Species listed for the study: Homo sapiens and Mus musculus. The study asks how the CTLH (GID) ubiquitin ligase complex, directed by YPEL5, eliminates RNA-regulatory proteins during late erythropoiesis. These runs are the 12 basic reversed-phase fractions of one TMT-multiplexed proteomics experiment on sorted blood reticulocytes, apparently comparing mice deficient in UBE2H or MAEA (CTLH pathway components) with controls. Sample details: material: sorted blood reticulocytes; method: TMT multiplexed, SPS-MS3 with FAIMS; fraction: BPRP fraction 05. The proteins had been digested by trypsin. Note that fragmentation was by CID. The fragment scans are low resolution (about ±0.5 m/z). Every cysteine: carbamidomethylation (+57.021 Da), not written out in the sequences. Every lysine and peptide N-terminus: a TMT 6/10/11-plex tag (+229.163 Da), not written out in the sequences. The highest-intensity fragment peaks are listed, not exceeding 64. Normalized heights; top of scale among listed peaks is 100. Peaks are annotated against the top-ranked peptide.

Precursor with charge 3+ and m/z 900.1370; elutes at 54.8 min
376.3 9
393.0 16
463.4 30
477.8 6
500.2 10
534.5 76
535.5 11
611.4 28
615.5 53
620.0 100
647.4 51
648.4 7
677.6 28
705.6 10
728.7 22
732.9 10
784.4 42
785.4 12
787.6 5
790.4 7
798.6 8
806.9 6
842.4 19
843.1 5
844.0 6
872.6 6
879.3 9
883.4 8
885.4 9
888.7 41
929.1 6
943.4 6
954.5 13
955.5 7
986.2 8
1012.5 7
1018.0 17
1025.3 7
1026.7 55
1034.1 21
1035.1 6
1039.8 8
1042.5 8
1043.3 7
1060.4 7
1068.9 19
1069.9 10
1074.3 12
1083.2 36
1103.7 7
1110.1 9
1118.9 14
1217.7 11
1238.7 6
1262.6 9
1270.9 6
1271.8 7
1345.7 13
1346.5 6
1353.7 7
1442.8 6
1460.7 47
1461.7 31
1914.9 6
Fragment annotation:
| m/z | ion |
|---|---|
| 376.3 | y1 |
| 463.4 | y2 |
| 534.5 | y3 |
| 647.4 | y4 |
| 784.4 | y5 |
| 393.0 | y5^2 |
| 954.5 | y7 |
| 477.8 | y7^2 |
| 1068.9 | y8 |
| 1238.7 | y10 |
| 1353.7 | y11 |
| 677.6 | y11^2 |
| 798.6 | y13^2 |
| 929.1 | y15^2 |
| 986.2 | y16^2 |
| 1042.5 | y17^2 |
| 500.2 | b3 |
| 615.5 | b4 |
| 728.7 | b5 |
| 842.4 | b6 |
| 943.4 | b7 |
| 1103.7 | b8 |
| 1217.7 | b9 |
| 1345.7 | b10 |
| 1460.7 | b11 |
| 1914.9 | b16 |
| 1026.7 | b17^2 |
| 1083.2 | b18^2 |
| 1118.9 | b19^2 |
| 1442.8 | b11-H2O |
| 806.9 | b13-H2O^2 |
| 1074.3 | b18-H2O^2 |
| 620.0 | y10^2 or y15^3 |
| 732.9 | y12-H2O^2 or y12-NH3^2 |
| 535.5 | y3 iso1 |
| 648.4 | y4 iso1 |
| 785.4 | y5 iso1 |
| 955.5 | y7 iso1 |
| 1069.9 | y8 iso1 |
| 1346.5 | b10 iso1 |
| 1461.7 | b11 iso1 |
Leading candidate: NGVDINTCNQN(deam)GLNGLHLASK - 0.90; else NGVDINTCNQNGLN(deam)GLHLASK - 0.10
Positional isomers that this scan does not fully resolve.
Mass error: -0.7 ppm
Intensity explained: 78%
Backbone bonds with an ion: 16 of 20
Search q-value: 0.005
Neutral mass: 2697.389 Da